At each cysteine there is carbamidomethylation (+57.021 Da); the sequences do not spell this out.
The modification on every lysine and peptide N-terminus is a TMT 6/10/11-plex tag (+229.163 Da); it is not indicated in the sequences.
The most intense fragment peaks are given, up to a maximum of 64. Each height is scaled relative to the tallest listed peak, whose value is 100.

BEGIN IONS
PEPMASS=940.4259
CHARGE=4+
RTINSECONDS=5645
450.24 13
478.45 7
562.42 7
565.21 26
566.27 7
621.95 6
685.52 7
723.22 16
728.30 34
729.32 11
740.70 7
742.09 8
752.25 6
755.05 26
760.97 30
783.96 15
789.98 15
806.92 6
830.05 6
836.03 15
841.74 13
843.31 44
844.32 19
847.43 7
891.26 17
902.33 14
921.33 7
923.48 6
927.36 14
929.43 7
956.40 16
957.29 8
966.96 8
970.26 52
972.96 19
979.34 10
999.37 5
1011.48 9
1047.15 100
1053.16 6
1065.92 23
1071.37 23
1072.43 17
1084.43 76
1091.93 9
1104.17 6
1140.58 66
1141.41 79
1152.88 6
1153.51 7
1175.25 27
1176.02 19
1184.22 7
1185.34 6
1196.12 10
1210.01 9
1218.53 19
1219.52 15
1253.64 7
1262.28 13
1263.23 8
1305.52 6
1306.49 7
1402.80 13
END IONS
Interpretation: SAAEM[+15.9949]YGSVTEHPSPS[+79.9663]PLLSSSFDLDYDFQR
Confidence: possible, 50%
Also possible: SAAEM[+15.9949]YGSVTEHPS[+79.9663]PSPLLSSSFDLDYDFQR [possible, 40%]
Too few site-determining ions to place the modification firmly.
From protein: Heterogeneous nuclear ribonucleoproteins C1/C2 (HNRNPC, P07910)
Location: 100-130
Observed mass: 3757.674 Da
Fragment assignments for the first candidate: 450.24 (y3), 565.21 (y4), 566.27 (y4+i), 728.30 (y5), 729.32 (y5+i), 755.05 (b12(2+)), 843.31 (y6), 844.32 (y6+i), 927.36 (a7), 956.40 (y7), 957.29 (y7+i), 979.34 (b16(2+)), 1071.37 (y8), 1072.43 (y8+i), 1084.43 (b18(2+)), 1140.58 (b19(2+)), 1141.41 (b9), 1175.25 (b20-H2O(2+)), 1184.22 (b20(2+)), 1210.01 (y21-H3PO4(2+)), 1218.53 (y9), 1219.52 (y9+i), 1262.28 (b22-H2O(2+)), 1305.52 (y10), 1402.80 (y24(2+))

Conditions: Species: Homo sapiens. Sample conditions: strain: HEK293T; material: cells; extract: phosphopeptide enrichment (Fe-NTA); fraction: 6. The peptides result from digestion with trypsin. The instrument was Orbitrap Fusion Lumos, and the fragmentation method was CID. Fragment masses are of low resolution, good to about 0.5 m/z.